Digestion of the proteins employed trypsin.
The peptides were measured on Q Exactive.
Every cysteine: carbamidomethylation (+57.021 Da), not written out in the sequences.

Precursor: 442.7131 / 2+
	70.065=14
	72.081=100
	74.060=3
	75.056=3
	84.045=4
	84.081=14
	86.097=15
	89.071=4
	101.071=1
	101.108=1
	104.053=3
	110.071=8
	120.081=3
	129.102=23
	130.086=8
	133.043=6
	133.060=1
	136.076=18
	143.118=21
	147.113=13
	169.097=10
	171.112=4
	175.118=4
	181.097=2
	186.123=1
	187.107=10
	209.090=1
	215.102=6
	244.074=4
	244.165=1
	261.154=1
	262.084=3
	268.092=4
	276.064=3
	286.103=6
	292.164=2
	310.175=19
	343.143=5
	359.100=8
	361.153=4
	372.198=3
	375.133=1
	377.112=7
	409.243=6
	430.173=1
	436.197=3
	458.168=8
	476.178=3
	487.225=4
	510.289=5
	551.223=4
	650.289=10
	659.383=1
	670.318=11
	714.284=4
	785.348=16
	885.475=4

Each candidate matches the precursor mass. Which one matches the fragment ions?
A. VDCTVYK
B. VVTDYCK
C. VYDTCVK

A: VDCTVYK.

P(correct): 0.99
Peak assignments: 72.08 immonium V; 74.06 immonium T; 84.08 immonium K-NH3; 101.11 immonium K; 129.10 y1-H2O; 130.09 y1-NH3; 133.04 immonium C(cam); 136.08 immonium Y; 147.11 y1; 187.11 a2; 215.10 b2; 244.07 int(CT-H2O); 262.08 int(CT); 276.06 int(DC); 292.16 y2-H2O; 310.18 y2; 343.14 int(CTV-H2O); 359.10 int(DCT-H2O); 361.15 int(CTV); 375.13 b3; 377.11 int(DCT); 409.24 y3; 458.17 b4-H2O; 476.18 b4; 510.29 y4; 670.32 y5; 785.35 y6